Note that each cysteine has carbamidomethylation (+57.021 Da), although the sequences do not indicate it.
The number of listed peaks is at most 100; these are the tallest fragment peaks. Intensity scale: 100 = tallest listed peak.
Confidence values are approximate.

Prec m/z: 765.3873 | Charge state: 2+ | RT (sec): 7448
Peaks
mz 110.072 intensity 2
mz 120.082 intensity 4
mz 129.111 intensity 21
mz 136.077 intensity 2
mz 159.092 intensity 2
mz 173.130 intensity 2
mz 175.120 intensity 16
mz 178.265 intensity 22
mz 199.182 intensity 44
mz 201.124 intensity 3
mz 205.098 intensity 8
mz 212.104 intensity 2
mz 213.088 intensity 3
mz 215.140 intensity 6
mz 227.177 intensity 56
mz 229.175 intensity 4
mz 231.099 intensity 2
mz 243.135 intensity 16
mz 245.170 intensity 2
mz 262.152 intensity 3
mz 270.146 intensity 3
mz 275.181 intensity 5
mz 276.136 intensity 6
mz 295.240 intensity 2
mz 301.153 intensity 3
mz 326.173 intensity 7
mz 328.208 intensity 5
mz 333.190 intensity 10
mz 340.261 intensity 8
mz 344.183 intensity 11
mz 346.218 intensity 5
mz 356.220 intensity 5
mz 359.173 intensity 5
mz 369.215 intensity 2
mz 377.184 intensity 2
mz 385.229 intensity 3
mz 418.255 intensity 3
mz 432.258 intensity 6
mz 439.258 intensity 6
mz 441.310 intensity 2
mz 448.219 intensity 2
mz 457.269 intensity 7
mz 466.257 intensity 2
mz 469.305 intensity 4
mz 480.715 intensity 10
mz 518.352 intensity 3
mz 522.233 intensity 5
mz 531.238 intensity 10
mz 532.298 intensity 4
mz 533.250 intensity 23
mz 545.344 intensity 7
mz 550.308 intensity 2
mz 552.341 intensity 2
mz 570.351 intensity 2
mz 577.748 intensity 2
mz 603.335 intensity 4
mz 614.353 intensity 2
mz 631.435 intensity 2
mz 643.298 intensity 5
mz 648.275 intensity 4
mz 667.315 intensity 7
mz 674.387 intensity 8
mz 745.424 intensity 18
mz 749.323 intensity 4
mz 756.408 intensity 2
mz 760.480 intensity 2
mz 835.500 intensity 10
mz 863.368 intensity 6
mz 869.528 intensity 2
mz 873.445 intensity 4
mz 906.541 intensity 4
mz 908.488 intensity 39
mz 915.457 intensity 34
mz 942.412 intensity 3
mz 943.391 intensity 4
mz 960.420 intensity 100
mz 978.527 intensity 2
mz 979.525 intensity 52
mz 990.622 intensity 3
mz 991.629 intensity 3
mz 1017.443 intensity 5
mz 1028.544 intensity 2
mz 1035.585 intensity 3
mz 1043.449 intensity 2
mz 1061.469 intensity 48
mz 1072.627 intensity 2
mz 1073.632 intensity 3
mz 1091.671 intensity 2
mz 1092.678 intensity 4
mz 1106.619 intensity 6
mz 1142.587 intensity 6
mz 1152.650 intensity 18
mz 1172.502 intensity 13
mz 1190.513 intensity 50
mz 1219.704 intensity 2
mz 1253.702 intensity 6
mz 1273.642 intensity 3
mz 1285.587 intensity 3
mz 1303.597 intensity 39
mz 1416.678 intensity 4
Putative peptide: ILIETPNTDGWDR
Match probability: 60%
Also possible: LLIETPNTDGWDR, probability 35%
These differ only by I and L, which have the same mass.
Precursor neutral mass: 1528.760 Da
Peak annotations under the best match:
imm W	159.092
y1	175.120
a2	199.182
internal-PN	212.104
internal-ET-H2O	213.088
internal-IE-CO	215.140
b2	227.177
internal-ET	231.099
internal-IE	243.135
internal-IET-H2O	326.173
b3	340.261
internal-IET	344.183
internal-LIE	356.220
a4	441.310
internal-LIET	457.269
b4	469.305
y8++	480.715
y9-H2O++	522.233
y9++	531.238
y4	533.250
b5-H2O	552.341
b5	570.351
y11-H2O++	643.298
y5	648.275
y6	749.323
y7	863.368
y8-H2O	942.412
y8-NH3	943.391
y8	960.420
y9-H2O	1043.449
y9	1061.469
y10-H2O	1172.502
y10	1190.513
y11-H2O	1285.587
y11	1303.597
y12	1416.678

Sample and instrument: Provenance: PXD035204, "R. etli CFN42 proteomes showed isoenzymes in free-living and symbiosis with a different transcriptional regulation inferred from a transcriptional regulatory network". This sample is of Rhizobium etli CFN 42 origin. Sample details: strain: CFN42; material: bacteroids from root nodules; setting: symbiosis with Phaseolus vulgaris; time: 18 days post-inoculation. The protein sample was treated with trypsin for digestion. Instrument: LTQ (fragmentation by HCD).